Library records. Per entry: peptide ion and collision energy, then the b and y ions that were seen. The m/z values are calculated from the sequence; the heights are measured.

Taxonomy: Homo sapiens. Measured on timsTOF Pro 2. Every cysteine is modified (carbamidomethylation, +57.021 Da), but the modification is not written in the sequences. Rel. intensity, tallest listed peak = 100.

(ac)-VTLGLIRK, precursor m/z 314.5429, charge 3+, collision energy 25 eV
m/z 243.134: 14 b2
m/z 303.214: 21 y2
m/z 413.239: 17 b4
m/z 416.298: 100 y3
m/z 529.382: 50 y4
m/z 639.408: 2 b6

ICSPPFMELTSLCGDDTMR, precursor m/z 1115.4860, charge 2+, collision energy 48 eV
m/z 522.234: 77 y4
m/z 694.282: 65 y6
m/z 702.328: 100 b6
m/z 854.313: 53 y7
m/z 962.411: 60 b8
m/z 1054.429: 57 y9
m/z 1075.495: 44 b9
m/z 1155.477: 35 y10
m/z 1268.561: 63 y11

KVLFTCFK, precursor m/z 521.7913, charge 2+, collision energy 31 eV
m/z 294.181: 55 y2
m/z 341.255: 72 b3
m/z 454.212: 31 y3
m/z 488.323: 70 b4
m/z 555.260: 24 y4
m/z 589.371: 47 b5
m/z 702.328: 89 y5
m/z 749.401: 44 b6
m/z 815.412: 72 y6
m/z 896.470: 28 b7
m/z 914.480: 100 y7

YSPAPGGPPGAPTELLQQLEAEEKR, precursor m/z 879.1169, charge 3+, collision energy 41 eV
m/z 251.103: 51 b2
m/z 303.214: 24 y2
m/z 348.155: 25 b3
m/z 419.193: 22 b4
m/z 432.257: 26 y3
m/z 437.735: 23 y7++
m/z 501.764: 18 y8++
m/z 516.245: 15 b5
m/z 561.299: 19 y4
m/z 565.794: 23 y9++
m/z 573.267: 25 b6
m/z 622.336: 17 y10++
m/z 630.288: 17 b7
m/z 632.336: 14 y5
m/z 678.878: 16 y11++
m/z 727.341: 23 b8
m/z 761.379: 25 y6
m/z 842.449: 23 y14++
m/z 874.463: 14 y7
m/z 877.968: 14 y15++
m/z 881.415: 33 b10
m/z 906.479: 16 y16++
m/z 952.452: 27 b11
m/z 955.005: 26 y17++
m/z 1002.521: 10 y8
m/z 1003.531: 21 y18++
m/z 1032.042: 27 y19++
m/z 1049.505: 5 b12
m/z 1060.553: 32 y20++
m/z 1109.079: 100 y21++
m/z 1130.580: 22 y9
m/z 1144.598: 40 y22++
m/z 1193.124: 19 y23++
m/z 1243.664: 8 y10
m/z 1392.679: 15 b15
m/z 1505.763: 4 b16
m/z 1586.838: 15 y13

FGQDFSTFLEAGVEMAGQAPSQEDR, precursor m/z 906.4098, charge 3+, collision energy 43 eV
m/z 290.146: 37 y2
m/z 333.156: 30 b3
m/z 366.170: 43 y6++
m/z 401.688: 32 y7++
m/z 419.188: 20 y3
m/z 448.183: 17 b4
m/z 465.717: 54 y8++
m/z 494.228: 63 y9++
m/z 547.247: 31 y4
m/z 595.251: 33 b5
m/z 595.267: 45 y11++
m/z 634.279: 29 y5
m/z 682.283: 32 b6
m/z 731.332: 100 y6
m/z 773.352: 29 y15++
m/z 783.331: 40 b7
m/z 802.369: 55 y7
m/z 837.873: 3 y16++
m/z 894.415: 9 y17++
m/z 930.399: 10 b8
m/z 930.428: 17 y8
m/z 987.449: 37 y9
m/z 1043.483: 17 b9
m/z 1058.486: 40 y10
m/z 1135.523: 15 y21++
m/z 1172.526: 19 b10
m/z 1189.527: 11 y11
m/z 1243.563: 6 b11
m/z 1300.584: 28 b12
m/z 1318.569: 10 y12
m/z 1399.653: 23 b13
m/z 1528.695: 7 b14